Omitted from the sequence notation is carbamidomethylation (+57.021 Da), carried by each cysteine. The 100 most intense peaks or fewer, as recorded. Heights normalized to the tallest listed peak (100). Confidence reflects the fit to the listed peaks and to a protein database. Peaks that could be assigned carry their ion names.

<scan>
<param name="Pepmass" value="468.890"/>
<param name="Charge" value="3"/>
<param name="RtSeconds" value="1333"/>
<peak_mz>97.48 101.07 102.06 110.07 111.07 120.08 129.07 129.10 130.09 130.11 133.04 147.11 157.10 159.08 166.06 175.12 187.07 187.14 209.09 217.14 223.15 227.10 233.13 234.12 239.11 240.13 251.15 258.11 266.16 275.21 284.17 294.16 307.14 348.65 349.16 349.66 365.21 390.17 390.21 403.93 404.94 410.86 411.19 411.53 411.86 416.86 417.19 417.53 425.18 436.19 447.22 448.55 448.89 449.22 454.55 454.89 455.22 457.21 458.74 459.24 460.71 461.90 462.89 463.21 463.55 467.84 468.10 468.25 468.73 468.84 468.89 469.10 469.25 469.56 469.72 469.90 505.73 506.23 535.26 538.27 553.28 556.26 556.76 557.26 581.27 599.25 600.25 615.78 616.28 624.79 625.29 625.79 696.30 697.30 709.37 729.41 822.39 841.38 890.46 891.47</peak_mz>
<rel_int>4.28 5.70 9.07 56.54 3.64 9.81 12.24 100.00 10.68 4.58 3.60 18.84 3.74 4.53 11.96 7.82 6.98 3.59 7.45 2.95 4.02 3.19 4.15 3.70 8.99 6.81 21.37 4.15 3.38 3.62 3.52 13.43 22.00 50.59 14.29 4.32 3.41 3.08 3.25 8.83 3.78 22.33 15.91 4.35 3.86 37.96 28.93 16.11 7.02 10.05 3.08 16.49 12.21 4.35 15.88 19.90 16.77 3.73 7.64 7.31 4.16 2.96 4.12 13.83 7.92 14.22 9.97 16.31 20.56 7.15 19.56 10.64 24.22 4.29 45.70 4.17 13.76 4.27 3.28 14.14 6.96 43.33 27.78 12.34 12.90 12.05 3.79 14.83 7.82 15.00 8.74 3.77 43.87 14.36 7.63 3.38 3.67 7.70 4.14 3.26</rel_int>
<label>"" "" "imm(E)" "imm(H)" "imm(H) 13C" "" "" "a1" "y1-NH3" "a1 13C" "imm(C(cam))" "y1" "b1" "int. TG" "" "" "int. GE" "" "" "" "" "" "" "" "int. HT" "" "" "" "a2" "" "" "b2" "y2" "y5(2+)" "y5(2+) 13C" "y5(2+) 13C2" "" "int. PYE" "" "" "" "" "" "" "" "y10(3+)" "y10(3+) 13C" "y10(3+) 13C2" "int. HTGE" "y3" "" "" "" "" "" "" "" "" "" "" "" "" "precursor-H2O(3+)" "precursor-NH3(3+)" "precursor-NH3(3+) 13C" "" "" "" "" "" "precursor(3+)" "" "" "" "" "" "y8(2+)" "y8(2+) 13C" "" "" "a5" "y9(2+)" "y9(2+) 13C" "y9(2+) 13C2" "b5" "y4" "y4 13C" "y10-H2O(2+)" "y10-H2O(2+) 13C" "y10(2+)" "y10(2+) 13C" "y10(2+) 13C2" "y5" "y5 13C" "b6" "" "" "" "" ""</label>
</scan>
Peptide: [Carbamyl]-IHTGEKPYECK - medium, 70%; else [Carbamyl]-LHTGEKPYECK - very low, 25%

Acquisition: The sample analysed here came from Homo sapiens. The proteins had been digested by trypsin. The fragments were produced by HCD.